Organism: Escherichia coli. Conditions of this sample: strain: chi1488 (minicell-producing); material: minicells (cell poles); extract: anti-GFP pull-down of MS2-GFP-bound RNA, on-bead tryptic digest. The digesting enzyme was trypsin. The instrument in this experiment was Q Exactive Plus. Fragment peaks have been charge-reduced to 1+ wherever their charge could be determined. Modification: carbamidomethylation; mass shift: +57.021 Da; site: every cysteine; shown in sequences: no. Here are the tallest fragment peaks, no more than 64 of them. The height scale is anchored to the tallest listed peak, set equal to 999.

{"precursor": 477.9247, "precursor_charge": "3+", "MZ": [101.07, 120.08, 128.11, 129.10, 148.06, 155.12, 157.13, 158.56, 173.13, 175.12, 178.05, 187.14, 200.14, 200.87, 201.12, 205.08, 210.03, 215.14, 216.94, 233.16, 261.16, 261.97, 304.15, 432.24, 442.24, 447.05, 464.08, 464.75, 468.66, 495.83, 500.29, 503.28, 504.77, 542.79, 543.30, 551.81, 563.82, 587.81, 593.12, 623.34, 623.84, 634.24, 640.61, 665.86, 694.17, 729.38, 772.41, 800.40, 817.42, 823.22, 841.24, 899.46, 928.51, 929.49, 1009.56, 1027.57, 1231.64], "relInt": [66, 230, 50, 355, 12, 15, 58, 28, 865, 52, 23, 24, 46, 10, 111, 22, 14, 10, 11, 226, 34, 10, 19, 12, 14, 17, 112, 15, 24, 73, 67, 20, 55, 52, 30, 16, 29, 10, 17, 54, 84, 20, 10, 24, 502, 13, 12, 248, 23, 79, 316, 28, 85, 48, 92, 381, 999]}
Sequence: TVGLRDTWAKVGE (near certain)
Elemental formula: C63H102N18O20 | Calculated monoisotopic mass: 1430.7518 Da | Matched intensity: 36% | Bonds covered: 8 of 12 | Protein: Glutamine--tRNA ligase (glnS, Q8X9H8) | Position in protein: 542-554 | Order not fixed by the main ion series: L4-W8
Ion assignments: 148.06 is y1 | 173.13 is a2 | 201.12 is b2 | 205.08 is y2 | 304.15 is y3 | 432.24 is y4 | 442.24 is int GLRD | 503.28 is y5 | 587.81 is y10++ | 665.86 is y12++ | 1231.64 is y11